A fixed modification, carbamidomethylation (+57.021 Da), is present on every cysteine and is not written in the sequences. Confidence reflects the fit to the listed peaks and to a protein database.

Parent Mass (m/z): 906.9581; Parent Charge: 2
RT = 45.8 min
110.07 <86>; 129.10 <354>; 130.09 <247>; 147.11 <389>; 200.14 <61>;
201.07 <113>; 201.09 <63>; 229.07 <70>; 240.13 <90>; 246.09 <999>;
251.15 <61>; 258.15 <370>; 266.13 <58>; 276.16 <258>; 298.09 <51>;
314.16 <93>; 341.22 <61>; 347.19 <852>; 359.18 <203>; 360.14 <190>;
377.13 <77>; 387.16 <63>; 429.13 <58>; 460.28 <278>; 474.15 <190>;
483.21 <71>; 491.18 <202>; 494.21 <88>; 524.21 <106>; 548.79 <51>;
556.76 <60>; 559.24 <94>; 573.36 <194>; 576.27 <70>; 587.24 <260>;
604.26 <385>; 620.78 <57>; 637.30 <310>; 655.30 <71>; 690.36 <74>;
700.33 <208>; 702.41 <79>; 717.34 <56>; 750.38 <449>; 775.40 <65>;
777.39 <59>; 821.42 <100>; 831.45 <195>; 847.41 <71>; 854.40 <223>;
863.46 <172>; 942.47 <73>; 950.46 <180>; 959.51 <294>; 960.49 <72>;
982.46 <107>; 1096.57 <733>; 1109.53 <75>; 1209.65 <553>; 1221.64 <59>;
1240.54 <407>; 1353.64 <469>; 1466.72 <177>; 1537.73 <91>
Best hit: MNMNILHQEELIAQ[Deamidated]K 99%
Modified residues: deamidation on Q14; Elemental formula: C77H129N21O25S2; Monoisotopic mass: 1811.8910 Da; Matched intensity: 78%; Protein match: SURP and G-patch domain-containing protein 1 (SUGP1, Q8IWZ8); Measured neutral mass: 1811.902 Da; Residues the ladder does not order: M1-N2
Fragment annotation: 110.07: immonium H | 129.10: y1-18 | 130.09: y1-17 | 147.11: y1 | 201.09: int AQ[Deamidated] | 229.07: b2-17 | 246.09: b2 | 251.15: int LH | 258.15: y2-18 | 266.13: int HQ | 276.16: y2 | 341.22: int NIL | 347.19: y3 | 359.18: int MNI | 360.14: int NMN | 377.13: b3 | 387.16: int QEE | 460.28: y4 | 474.15: b4-17 | 491.18: b4 | 548.79: y9(2+) | 573.36: y5 | 576.27: a5 | 587.24: b5-17 | 604.26: b5 | 620.78: b10(2+) | 700.33: b6-17 | 702.41: y6 | 717.34: b6 | 775.40: y13-18(2+) | 831.45: y7 | 854.40: b7 | 942.47: y8-17 | 959.51: y8 | 982.46: b8 | 1096.57: y9 | 1209.65: y10 | 1240.54: b10 | 1353.64: b11 | 1466.72: b12

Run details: The analysed material came from Homo sapiens. Enzymatic digestion was performed using trypsin. Fragmentation was carried out by HCD.